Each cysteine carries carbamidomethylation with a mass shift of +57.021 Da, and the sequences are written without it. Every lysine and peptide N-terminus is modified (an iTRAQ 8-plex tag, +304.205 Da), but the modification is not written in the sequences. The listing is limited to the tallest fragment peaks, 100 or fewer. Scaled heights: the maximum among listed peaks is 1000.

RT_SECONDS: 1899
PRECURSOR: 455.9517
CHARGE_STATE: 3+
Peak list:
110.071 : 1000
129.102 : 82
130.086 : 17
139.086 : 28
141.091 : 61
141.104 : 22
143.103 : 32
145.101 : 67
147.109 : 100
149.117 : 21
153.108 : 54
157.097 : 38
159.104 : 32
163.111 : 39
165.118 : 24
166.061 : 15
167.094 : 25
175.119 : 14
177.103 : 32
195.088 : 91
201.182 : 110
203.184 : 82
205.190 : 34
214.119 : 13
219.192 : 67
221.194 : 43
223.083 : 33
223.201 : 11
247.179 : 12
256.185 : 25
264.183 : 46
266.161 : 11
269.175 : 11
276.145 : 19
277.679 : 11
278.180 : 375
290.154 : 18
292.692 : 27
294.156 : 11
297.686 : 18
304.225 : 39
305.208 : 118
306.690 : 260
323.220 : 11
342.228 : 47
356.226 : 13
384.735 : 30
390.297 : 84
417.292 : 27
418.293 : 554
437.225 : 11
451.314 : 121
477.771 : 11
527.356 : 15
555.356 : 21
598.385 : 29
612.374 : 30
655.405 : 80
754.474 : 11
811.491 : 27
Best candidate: IHGVGFK [secure]
Precursor mass error: -4.2 ppm
Share of listed intensity explained: 70%
Cleavages seen: 6 of 6
Neutral mass: 1364.833 Da
Interpreted peaks:
imm. H: 110.07
b1: 418.29
b2 2+: 278.18
b3 2+: 306.69
y1: 451.31
whole tag: 305.21
internal HG: 195.09
a1: 390.30
internal GV-CO: 129.10
y3: 655.41
internal GV: 157.10
b3: 612.37
b5 2+: 384.74
y2: 598.39
y5: 811.49
b2: 555.36
b3-H2O 2+: 297.69
a2: 527.36
b4 2+: 356.23
internal GVG: 214.12
internal HGV: 294.16
b2-H2O 2+: 269.18
y4: 754.47

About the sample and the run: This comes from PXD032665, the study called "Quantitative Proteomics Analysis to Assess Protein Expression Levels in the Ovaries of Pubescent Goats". Taxonomy: Capra hircus. Recorded for this sample: strain: Anhui white goat; material: ovary; itraq mix: prepubertal and pubertal ovaries. For digestion, trypsin was used. The spectra were recorded on Q Exactive HF.